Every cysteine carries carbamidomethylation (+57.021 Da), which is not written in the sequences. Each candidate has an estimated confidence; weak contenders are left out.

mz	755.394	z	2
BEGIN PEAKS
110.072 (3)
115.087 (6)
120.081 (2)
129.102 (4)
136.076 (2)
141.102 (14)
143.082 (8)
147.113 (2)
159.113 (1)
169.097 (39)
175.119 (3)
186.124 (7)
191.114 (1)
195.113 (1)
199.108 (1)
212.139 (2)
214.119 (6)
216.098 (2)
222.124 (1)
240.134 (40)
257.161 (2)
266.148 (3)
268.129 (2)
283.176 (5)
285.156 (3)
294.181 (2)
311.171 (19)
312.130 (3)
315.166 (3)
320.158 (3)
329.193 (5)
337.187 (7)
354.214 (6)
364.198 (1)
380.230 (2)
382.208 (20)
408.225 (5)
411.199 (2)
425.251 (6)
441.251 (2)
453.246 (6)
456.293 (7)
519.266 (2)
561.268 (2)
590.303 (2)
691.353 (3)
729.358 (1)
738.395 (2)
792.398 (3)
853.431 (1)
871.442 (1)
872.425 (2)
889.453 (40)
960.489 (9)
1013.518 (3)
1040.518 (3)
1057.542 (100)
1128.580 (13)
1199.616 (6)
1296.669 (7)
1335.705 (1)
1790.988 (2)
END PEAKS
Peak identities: a2 115.09, int(AP-28) 141.10, b2 143.08, int(AP) 169.10, y1 175.12, a3 186.12, int(PT) 199.11, b3 214.12, int(AAP) 240.13, int(PAP) 266.15, a4 283.18, b4 311.17, y3 329.19, int(PAAP) 337.19, a5 354.21, b5-18 364.20, b5 382.21, int(PAAPA) 408.23, a6 425.25, b6 453.25, y4 519.27, int(PTTAW[+3.9949]) 561.27, y5 590.30, y6 691.35, y7 792.40, y8-18 871.44, y8-17 872.43, y8 889.45, y9 960.49, y10-17 1040.52, y10 1057.54, y11 1128.58, y12 1199.62, y13 1296.67
Suggested sequence: AAAPAAPAPTTAW[+3.9949]GPR
Confidence: highly likely, 90%
Mods: oxidation to kynurenine on W13
Chemical formula: C67H104N20O20
Theoretical neutral mass: 1508.7736 Da
Intensity explained: 87%
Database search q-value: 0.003
Stretches of unproven order: G14-P15

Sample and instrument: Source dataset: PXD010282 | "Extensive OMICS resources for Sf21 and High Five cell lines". The study covers Spodoptera frugiperda and Trichoplusia ni. The sample: strain: Sf21; material: cells; extract: tryptic peptides, high pH reversed-phase prefractionated; method: MaxQuant Andromeda peak list, HCD FTMS. The protein sample was treated with trypsin for digestion. The peak lists were processed by MaxQuant, which moves fragments of known charge to their 1+ m/z.